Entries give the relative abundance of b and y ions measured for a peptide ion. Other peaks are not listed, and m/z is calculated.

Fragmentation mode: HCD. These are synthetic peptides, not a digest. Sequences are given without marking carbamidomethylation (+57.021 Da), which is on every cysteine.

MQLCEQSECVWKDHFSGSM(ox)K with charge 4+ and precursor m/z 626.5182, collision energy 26
147.113=2 [y1+],260.106=62 [b2+],336.655=1 [y6++],373.190=11 [b3+],405.184=2 [y7++]
438.202=1 [y4+],462.698=1 [y8++],499.892=4 [y12+++],525.234=9 [y5+],526.745=1 [y9++]
533.221=4 [b4+],571.917=6 [y14+++],611.257=7 [b14+++],619.785=13 [y10++],657.617=8 [y16+++]
660.280=1 [b15+++],662.264=4 [b5+],669.319=6 [y11++],672.302=5 [y6+],710.961=46 [y17+++]
737.308=2 [b18+++],748.655=93 [y18+++],749.334=100 [y12++],786.320=23 [b19+++],790.322=2 [b6+]
791.342=14 [y19+++],813.856=8 [y13++],857.372=18 [y14++],916.382=2 [b14++],921.401=7 [y15++]
924.388=2 [y8+],985.922=17 [y16++],1065.938=7 [y17++]

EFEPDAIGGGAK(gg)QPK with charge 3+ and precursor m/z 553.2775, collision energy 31
147.113=2 [y1+],244.166=17 [y2+],277.118=10 [b2+],307.685=1 [y4++],343.203=4 [y5++]
371.714=9 [y6++],372.224=8 [y3+],400.225=7 [y7++],406.161=3 [b3+],428.735=18 [y8++]
485.277=7 [y9++],520.796=5 [y10++],578.309=5 [y11++],614.362=8 [y4+],626.836=89 [y12++]
685.399=5 [y5+],689.278=10 [b6+],691.357=4 [y13++],742.421=11 [y6+],799.442=20 [y7+]
856.464=100 [y8+],969.548=14 [y9+],1040.585=7 [y10+],1155.612=5 [y11+]

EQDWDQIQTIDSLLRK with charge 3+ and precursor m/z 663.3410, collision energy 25
147.113=1 [y1+],258.108=6 [b2+],303.214=1 [y2+],308.711=2 [y5++],366.224=3 [y6++]
373.135=2 [b3+],416.298=1 [y3+],422.766=2 [y7++],473.290=7 [y8++],537.319=13 [y9++]
593.861=17 [y10++],616.414=5 [y5+],657.891=26 [y11++],715.404=100 [y12++],731.441=7 [y6+]
802.300=2 [b6+],808.444=32 [y13++],844.525=2 [y7+],865.957=62 [y14++],945.573=5 [y8+]
1073.631=3 [y9+]

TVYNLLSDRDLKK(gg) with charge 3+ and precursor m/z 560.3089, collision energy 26
201.123=12 [b2+],261.156=3 [y1+],488.265=3 [y7++],502.335=1 [y3+],544.807=5 [y8++]
601.349=4 [y9++],658.370=12 [y10++],739.902=100 [y11++],789.436=3 [y12++]